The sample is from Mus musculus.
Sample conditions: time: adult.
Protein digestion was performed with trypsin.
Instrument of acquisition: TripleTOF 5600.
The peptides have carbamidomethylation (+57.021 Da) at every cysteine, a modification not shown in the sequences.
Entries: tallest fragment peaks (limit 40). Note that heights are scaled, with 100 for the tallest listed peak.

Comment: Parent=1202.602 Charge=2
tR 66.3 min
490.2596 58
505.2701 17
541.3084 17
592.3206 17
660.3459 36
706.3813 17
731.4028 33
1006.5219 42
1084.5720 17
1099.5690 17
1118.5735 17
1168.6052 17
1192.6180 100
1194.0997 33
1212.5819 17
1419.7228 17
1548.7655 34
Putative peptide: AGPTTLSIDENIGEQFAAVSIDR (prob. 90%)
Modifications: none
Peaks accounted for:
490.2596 58 [y4]
505.2701 17 [?]
541.3084 17 [b6]
592.3206 17 [?]
660.3459 36 [?]
706.3813 17 [?]
731.4028 33 [y7]
1006.5219 42 [y9]
1084.5720 17 [?]
1099.5690 17 [?]
1118.5735 17 [?]
1168.6052 17 [?]
1192.6180 100 [y11]
1194.0997 33 [precursor-NH3^2]
1212.5819 17 [?]
1419.7228 17 [y13]
1548.7655 34 [y14]